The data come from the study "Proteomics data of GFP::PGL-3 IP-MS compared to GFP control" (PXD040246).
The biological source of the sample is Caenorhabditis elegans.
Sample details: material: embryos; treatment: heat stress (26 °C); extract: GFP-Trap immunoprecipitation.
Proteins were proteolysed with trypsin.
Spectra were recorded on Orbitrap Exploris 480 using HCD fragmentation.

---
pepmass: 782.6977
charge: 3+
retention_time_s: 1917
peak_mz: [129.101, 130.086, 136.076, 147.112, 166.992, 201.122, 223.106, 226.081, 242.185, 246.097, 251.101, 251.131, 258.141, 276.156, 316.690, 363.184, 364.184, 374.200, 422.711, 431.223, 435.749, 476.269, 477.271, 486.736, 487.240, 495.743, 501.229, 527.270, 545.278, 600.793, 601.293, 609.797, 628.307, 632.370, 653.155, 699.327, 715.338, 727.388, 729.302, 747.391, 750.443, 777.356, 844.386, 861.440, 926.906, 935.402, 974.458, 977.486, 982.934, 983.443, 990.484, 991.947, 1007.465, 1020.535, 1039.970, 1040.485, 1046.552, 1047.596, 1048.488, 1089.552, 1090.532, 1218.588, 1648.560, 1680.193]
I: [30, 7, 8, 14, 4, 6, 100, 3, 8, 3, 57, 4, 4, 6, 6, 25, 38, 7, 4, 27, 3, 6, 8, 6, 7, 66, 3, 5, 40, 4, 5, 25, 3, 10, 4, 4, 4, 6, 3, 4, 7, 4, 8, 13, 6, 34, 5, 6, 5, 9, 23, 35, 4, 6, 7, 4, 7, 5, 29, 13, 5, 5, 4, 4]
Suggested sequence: SYLLKNEEC(+47.98)EVENDRISEK [strong]
PTMs: trioxidation on C9; Molecular formula: C96H156N26O40S; Error: +0.8 ppm; Explained intensity: 87%; Bonds covered: 14 of 18; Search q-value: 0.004; Residues whose order the peaks leave open: S1-Y2, K5-E8
What each peak is:
| m/z | ion |
|---|---|
| 223.106 | a2 |
| 495.743 | y8^2 |
| 251.101 | b2 |
| 545.278 | y9^2 |
| 364.184 | b3 |
| 991.947 | y16^2 |
| 935.402 | y15^2 |
| 129.101 | y1-18 |
| 1048.488 | y17^2 |
| 431.223 | y7^2 |
| 609.797 | y10^2 |
| 363.184 | y3 |
| 990.484 | y8 |
| 147.112 | y1 |
| 1089.552 | y9 |
| 861.440 | y7 |
| 632.370 | y5 |
| 983.443 | b16-18^2 |
| 242.185 | int. LK |
| 136.076 | Y immonium |
| 477.271 | b4 |
| 130.086 | y1-17 |
| 487.240 | y8-18^2 M+1 |
| 1039.970 | y17-17^2 |
| 374.200 | y6^2 |
| 486.736 | y8-18^2 |
| 201.122 | int. IS |
| 316.690 | y5^2 |
| 276.156 | y2 |
| 476.269 | y4 |
| 926.906 | b15-18^2 |
| 977.486 | b8 |
| 982.934 | y16-18^2 |
| 601.293 | y10-17^2 |
| 1218.588 | y10 |
| 747.391 | y6 |
| 600.793 | y10-18^2 |
| 699.327 | y17^3 |
| 422.711 | y7-17^2 |
| 258.141 | y2-18 |
| 501.229 | int. KNEE |